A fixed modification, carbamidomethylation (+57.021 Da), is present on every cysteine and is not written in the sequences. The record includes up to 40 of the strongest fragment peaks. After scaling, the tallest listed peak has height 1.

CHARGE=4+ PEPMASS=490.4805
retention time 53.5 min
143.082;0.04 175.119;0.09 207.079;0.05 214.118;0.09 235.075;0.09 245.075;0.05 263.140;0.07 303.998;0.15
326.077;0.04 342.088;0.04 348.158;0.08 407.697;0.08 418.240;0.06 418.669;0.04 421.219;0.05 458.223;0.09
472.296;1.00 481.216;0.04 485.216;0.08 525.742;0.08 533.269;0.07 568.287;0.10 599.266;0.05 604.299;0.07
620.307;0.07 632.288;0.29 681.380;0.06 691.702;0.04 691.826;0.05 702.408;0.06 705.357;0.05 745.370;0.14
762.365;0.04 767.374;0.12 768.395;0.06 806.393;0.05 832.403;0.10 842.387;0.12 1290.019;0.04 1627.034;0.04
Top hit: FKLDEEFDETTADDRK [90%]
Mods: none | Chemical formula: C84H127N21O33 | Precursor mass error: +1.2 ppm | Intensity explained: 15% | Cleavages seen: 8 of 15 | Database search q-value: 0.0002 | Source protein: Adipocyte fatty acid-binding protein (fabp4b, Q503X5) | Species: Danio rerio | Residues the ladder does not order: F1-K2, L3-E6, D8-E9, D14-K16
Assigned peaks: 418.240 -> y3 | 525.742 -> y9 2+ | 533.269 -> y4 | 599.266 -> y10 2+ | 604.299 -> y5 | 705.357 -> y6 | 762.365 -> b6 | 806.393 -> y7 | 842.387 -> y14 2+

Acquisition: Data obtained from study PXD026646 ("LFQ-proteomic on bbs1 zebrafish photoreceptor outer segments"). The analysed material came from Danio rerio. The sample: material: photoreceptor outer segments (retina); genotype: bbs1 knockout; time: adult, 5 months; extract: sucrose gradient enriched outer segments. Proteolytic enzyme: trypsin. Instrument and fragmentation method: Q Exactive HF, HCD.